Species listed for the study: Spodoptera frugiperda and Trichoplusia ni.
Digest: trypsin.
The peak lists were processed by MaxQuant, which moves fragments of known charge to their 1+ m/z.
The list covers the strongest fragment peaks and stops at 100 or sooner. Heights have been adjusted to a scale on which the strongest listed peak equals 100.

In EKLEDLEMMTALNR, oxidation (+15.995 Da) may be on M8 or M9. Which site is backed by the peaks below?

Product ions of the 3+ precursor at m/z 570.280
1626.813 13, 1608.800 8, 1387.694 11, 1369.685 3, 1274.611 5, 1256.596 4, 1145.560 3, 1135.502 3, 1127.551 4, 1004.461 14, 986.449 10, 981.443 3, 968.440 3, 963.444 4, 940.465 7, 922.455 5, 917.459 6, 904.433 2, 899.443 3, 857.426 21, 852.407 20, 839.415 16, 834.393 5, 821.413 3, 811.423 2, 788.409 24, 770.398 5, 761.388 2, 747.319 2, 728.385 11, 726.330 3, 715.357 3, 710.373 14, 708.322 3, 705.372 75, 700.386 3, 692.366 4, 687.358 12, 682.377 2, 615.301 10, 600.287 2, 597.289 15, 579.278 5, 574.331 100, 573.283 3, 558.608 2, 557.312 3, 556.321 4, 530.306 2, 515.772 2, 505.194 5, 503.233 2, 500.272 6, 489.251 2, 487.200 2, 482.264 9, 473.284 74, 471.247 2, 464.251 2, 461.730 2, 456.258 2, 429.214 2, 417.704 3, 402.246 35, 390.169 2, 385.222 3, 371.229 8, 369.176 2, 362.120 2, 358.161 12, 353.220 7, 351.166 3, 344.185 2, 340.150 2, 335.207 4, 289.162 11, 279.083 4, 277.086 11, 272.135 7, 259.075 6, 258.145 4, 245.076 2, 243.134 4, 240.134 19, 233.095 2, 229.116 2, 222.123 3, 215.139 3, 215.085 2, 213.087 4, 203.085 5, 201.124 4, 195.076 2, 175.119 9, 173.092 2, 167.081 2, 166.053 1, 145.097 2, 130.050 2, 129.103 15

The modified residue is M8: EKLEDLEM(ox)MTALNR. Compatible with y6+ at 705.372 and b8+ at 1004.461: M8. Not compatible: M9.

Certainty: 99%
Peak annotations: y1+ at 175.119; y2+ at 289.162; y3+ at 402.246; y4+ at 473.284; y5+ at 574.331; y6+ at 705.372; y7+ at 852.407; y8+ at 981.443; b2+ at 258.145; b3+ at 371.229; b4+ at 500.272; b5+ at 615.301; b6+ at 728.385; b7+ at 857.426; b7++ at 429.214; b8+ at 1004.461; b9+ at 1135.502; y2-NH3+ at 272.135; y3-NH3+ at 385.222; y4-NH3+ at 456.258; y5-H2O+ at 556.321; y6-H2O+ at 687.358; y6-H2O++ at 344.185; y7-CH4SO+ at 788.409; y7-H2O+ at 834.393; y7-H2O++ at 417.704; y8-H2O+ at 963.444; y10-CH4SO+ at 1145.560; y11-CH4SO+ at 1274.611; y12-CH4SO+ at 1387.694; b2-H2O+ at 240.134; b3-H2O+ at 353.220; b4-H2O+ at 482.264; b5-H2O+ at 597.289; b6-H2O+ at 710.373; b7-H2O+ at 839.415; b8-CH4SO+ at 940.465; b8-H2O+ at 986.449; a6+ at 700.386; int TA-CO at 145.097; int TA at 173.092; int DL-CO at 201.124; int MT-H2O at 215.085; int LE-CO at 215.139; int DL at 229.116; int MT at 233.095; int LE at 243.134; int ED at 245.076; int EM(ox)-H2O at 259.075; int EM(ox) at 277.086; int M(ox)M at 279.083; int LED-H2O at 340.150; int LED at 358.161; int LEM(ox) at 390.169; int LEDL at 471.247; int DLEM(ox) at 505.194